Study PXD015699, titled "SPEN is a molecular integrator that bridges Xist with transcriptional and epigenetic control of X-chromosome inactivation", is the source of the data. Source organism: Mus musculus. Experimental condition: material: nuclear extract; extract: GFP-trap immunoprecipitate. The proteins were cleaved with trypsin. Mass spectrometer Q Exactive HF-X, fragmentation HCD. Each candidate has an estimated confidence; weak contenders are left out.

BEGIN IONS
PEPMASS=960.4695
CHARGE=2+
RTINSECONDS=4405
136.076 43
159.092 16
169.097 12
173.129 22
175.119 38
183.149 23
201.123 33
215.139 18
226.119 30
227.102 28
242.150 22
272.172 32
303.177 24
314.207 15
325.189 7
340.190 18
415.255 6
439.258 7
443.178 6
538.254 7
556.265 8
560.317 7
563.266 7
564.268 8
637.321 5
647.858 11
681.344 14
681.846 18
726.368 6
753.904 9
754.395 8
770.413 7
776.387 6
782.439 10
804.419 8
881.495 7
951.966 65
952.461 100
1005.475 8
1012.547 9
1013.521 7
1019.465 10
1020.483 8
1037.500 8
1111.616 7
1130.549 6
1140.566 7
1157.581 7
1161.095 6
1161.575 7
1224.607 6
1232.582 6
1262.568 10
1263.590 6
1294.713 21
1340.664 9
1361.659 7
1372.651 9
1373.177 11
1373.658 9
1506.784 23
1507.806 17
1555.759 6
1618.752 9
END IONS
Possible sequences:
1) QMLADISRLEAEMEQR | probable, 90%
PTMs: none; Precursor error: +0.2 ppm; Matched intensity: 33%; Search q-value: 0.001; Source protein: OTU domain-containing protein 6A (Otud6a, Q6IE21); Location: 43-58; Species: Mus musculus; Observed mass: 1918.924 Da
Annotation:
- precursor-NH3++ isotope, 952.46
- precursor-NH3++, 951.97
- y_1, 175.12
- y_2, 303.18
- y_11++ isotope, 681.85
- y_11++, 681.34
- b_12-NH3, 1340.66
- y_8, 1005.48
- y_11, 1361.66
- y_9, 1161.58
- y_4, 563.27
- b_10, 1157.58
- b_10-NH3, 1140.57
Likely interfering peptide: TVITPDPNLSIDQVGVPR (2+), giving b_2 201.12, y_2 272.17, b_3 314.21, b_4 415.26, y_7 770.41, y_12 1294.71, y_14 1506.78